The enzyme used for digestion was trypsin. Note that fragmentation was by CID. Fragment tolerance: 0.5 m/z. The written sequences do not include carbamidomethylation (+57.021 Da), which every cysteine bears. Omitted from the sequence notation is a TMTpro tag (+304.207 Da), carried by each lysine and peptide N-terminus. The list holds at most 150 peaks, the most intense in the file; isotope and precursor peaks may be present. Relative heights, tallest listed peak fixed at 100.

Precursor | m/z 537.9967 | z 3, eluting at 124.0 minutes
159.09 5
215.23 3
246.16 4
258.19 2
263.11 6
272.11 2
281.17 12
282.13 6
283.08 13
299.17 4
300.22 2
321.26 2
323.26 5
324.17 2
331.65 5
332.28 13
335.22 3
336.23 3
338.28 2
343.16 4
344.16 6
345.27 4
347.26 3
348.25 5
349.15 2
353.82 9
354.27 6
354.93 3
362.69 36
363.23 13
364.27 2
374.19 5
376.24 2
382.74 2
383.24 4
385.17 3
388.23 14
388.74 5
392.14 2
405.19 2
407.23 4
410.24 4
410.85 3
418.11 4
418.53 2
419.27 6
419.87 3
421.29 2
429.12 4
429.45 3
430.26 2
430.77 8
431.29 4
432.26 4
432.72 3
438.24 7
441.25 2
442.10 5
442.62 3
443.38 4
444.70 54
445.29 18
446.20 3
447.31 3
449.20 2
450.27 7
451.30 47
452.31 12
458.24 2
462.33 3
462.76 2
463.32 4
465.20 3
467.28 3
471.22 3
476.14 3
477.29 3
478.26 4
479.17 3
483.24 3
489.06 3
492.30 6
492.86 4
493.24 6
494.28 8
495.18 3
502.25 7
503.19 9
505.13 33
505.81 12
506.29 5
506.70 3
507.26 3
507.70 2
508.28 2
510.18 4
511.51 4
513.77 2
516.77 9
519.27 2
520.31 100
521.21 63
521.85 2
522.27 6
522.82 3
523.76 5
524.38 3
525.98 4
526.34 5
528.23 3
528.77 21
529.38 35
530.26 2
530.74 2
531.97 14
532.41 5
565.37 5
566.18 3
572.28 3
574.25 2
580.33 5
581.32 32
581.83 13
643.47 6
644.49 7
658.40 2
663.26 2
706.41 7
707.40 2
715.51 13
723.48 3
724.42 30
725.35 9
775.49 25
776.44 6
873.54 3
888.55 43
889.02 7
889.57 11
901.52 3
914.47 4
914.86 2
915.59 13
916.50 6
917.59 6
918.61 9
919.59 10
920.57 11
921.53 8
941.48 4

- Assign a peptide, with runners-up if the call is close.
  M[Oxidation]LPLIWSK
Posterior probability: 99%

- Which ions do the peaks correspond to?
  - 159.09: imm. W
- 362.69: y3^2+
- 388.23: b4^2+
- 444.70: b5^2+
- 451.30: y1
- 520.31: y2-H2O
- 528.77: b6-H2O^2+
- 531.97: p-H2O^3+
- 565.37: b2
- 581.83: b7^2+
- 724.42: y3
- 725.35: y3 isotope
- 775.49: b4
- 776.44: b4 isotope
- 888.55: b5

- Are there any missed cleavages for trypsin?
  No missed cleavages.

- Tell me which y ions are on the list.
  y1 and y3.

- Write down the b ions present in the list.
  b2, b4, b5 and b7.